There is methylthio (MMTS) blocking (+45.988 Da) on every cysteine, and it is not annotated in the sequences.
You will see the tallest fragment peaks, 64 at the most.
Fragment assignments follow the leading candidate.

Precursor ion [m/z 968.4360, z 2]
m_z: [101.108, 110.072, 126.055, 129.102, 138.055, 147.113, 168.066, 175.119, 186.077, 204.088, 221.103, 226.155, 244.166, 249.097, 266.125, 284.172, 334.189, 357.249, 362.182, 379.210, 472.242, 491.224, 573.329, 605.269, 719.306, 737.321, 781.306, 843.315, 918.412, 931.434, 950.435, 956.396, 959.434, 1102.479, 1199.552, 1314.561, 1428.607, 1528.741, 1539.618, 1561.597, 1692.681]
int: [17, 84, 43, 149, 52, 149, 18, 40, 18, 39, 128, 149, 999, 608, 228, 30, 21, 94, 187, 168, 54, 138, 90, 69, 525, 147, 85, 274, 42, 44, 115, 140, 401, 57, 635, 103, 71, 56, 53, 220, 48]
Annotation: {"147.113": "y1 +K", "244.166": "y2 +P", "357.249": "y3 +I", "573.329": "y5 +TD", "931.434": "y8 +NED", "1199.552": "y11 +PGN", "1314.561": "y12 +D", "1428.607": "y13 +N", "266.125": "b2 +QH", "379.210": "b3 +L", "737.321": "b6 +END", "1692.681": "b15", "129.102": "y1-H2O", "226.155": "y2-H2O", "249.097": "b2-NH3", "362.182": "b3-NH3", "491.224": "b4-NH3", "605.269": "b5-NH3", "719.306": "b6-H2O", "1561.597": "b14-H2O", "781.306": "b14-H2O^2+", "959.434": "p-H2O^2+", "101.108": "imm K", "110.072": "imm H"}
Assignment: QHLENDPGNNEDTDIPK
Confidence in the match: firm, 99%
Modifications: none
Molecular formula: C79H122N24O33
Explained intensity: 82%
Bonds covered: 10 of 16
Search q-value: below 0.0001
Precursor neutral mass: 1934.857 Da

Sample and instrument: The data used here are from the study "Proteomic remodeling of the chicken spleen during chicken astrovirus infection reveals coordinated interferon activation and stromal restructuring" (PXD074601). Sample source (organism): Gallus gallus. Recorded for this sample: strain: specific-pathogen-free White Leghorn; material: spleen; time: 4 days post-infection. Proteolysis: trypsin. Recorded on Q Exactive.